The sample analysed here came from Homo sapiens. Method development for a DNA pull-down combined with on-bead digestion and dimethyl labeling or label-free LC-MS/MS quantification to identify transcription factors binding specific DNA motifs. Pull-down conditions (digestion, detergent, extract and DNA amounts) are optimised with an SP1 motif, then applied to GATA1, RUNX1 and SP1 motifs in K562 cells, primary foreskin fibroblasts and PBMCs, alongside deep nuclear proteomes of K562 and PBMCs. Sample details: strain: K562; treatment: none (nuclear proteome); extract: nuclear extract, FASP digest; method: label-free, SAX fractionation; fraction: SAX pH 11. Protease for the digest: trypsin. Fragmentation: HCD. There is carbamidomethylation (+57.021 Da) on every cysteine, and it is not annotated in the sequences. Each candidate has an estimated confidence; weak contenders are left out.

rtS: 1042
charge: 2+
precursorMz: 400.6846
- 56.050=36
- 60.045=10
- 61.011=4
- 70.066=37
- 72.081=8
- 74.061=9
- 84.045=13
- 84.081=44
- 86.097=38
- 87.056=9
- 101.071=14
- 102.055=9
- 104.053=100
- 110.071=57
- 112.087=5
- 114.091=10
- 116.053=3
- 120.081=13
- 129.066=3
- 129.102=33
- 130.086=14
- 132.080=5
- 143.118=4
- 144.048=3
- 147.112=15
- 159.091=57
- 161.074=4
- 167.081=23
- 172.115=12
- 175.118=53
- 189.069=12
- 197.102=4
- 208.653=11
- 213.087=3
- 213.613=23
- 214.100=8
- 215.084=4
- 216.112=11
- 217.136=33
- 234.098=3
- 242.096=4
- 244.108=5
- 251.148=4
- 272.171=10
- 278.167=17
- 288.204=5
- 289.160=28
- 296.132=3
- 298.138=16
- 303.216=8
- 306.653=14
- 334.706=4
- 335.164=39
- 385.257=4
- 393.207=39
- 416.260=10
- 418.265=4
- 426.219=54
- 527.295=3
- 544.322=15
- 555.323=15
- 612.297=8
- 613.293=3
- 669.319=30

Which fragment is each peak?
175.118: y1, 289.160: y2, 426.219: y3, 612.297: y4, 306.653: y4^2, 669.319: y5, 335.164: y5^2, 189.069: b2, 298.138: y4-NH3^2, 161.074: a2, 216.112: int. GW-CO, 244.108: int. GW, 87.056: Imm-N, 104.053: Imm-M, 110.071: Imm-H, 112.087: Imm-R-NH3, 159.091: Imm-W

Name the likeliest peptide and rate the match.
MGWHNR (confidence 0.95)

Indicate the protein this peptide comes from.
Porphobilinogen deaminase (HMBS, P08397), residues 196 to 201.